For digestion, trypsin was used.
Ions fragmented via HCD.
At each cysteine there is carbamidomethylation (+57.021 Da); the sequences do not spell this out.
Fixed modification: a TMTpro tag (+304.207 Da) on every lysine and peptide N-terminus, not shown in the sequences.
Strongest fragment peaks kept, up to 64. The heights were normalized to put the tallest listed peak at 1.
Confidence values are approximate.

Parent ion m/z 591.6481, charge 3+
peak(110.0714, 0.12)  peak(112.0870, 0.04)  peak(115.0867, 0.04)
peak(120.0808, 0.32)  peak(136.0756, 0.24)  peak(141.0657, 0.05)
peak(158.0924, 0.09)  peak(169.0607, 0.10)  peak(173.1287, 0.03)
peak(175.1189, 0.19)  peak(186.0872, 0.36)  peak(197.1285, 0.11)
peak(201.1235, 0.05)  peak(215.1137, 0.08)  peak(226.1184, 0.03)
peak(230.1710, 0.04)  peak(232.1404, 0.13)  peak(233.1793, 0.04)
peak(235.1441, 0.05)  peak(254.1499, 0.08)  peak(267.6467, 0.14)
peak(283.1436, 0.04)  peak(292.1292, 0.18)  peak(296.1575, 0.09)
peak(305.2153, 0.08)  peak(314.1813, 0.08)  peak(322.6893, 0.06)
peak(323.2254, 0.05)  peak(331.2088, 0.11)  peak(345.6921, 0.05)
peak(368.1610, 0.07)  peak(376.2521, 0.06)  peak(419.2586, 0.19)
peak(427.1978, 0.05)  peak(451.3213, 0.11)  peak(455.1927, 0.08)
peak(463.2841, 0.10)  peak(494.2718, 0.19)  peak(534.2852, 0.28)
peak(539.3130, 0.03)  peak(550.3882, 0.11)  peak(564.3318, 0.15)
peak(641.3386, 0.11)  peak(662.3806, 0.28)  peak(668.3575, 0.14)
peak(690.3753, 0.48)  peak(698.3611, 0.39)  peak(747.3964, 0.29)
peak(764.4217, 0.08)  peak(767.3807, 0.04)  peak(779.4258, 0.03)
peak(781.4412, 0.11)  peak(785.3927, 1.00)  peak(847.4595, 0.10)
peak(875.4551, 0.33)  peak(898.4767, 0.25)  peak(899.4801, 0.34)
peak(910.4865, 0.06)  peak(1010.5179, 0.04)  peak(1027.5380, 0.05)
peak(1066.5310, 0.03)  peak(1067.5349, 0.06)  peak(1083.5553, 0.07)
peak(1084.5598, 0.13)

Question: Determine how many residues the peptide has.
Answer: It contains 14 residues.

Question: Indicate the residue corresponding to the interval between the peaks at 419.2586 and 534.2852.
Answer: For a gap of 115.0266, the match is aspartate (D), with residue mass 115.0269.

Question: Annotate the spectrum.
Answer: 785.39 y7, 690.38 b4, 698.36 y6, 186.09 int GQ, 875.46 b6, 120.08 immonium F, 747.40 b5, 534.29 b2, 662.38 a4, 898.48 y8, 136.08 immonium Y, 175.12 y1, 419.26 b1, 494.27 y4, 292.13 int SGF, 232.14 y2, 331.21 y3, 641.34 y5, 847.46 a6, 158.09 y1-NH3, 215.11 y2-NH3, 314.18 y3-NH3, 455.19 int SGFY, 305.22 tag ion, 368.16 int GFY, 1083.56 y10, 201.12 int IS, 112.09 immonium R-NH3, 767.38 y7-H2O, 1066.53 y10-NH3, 173.13 int IS-CO

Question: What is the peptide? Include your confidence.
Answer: NDGVGQISGFYVGR
ID confidence: confident

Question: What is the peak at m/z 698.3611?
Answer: The m/z 698.3611 peak is y6, meaning the last 6 residues (GFYVGR), charge 1+.

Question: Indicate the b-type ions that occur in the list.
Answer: b1, b2, b4, b5 and b6.